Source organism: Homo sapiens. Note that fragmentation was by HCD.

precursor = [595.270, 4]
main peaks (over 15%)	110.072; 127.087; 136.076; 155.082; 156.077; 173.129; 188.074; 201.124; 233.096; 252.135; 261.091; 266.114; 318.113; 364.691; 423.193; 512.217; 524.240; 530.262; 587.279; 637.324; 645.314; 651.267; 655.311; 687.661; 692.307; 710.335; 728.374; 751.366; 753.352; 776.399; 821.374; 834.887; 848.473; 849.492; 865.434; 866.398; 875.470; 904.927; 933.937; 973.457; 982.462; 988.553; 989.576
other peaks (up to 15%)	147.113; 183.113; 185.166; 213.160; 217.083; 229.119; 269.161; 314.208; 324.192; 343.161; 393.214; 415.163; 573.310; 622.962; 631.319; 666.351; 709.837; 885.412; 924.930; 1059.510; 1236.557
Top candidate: MEGPPPTYSEVMGHHPGASFLH
Assignment confidence: very likely
Modified residues: none | Elemental formula: C106H152N28O31S2 | Intensity explained: 62% | From protein: Low-density lipoprotein receptor class A domain-containing protein 4 (LDLRAD4, O15165) | Residues: 248-269 | Neutral mass: 2377.051 Da | Stretches of unproven order: M1-E2, V11-M12, G13-H14, G17-A18, S19-F20
Peak identities: imm(H) at 110.072; internal-GP-CO at 127.087; imm(Y) at 136.076; internal-GP at 155.082; y1 at 156.077; internal-EV-CO at 201.124; internal-SE at 217.083; internal-EV at 229.119; a2 at 233.096; y4++ at 252.135; b2 at 261.091; y2 at 269.161; b3 at 318.113; y7++ at 364.691; internal-PPPT at 393.214; b4 at 415.163; b5 at 512.217; y10++ at 530.262; y17+++ at 622.962; y6 at 631.319; y12++ at 645.314; y18+++ at 655.311; y19+++ at 687.661; b7-H2O at 692.307; y13++ at 709.837; y7 at 728.374; y14++ at 753.352; y15++ at 834.887; y8 at 865.434; y16++ at 885.412; y17-H2O++ at 924.930; y17++ at 933.937; y18-H2O++ at 973.457; y18++ at 982.462; y10 at 1059.510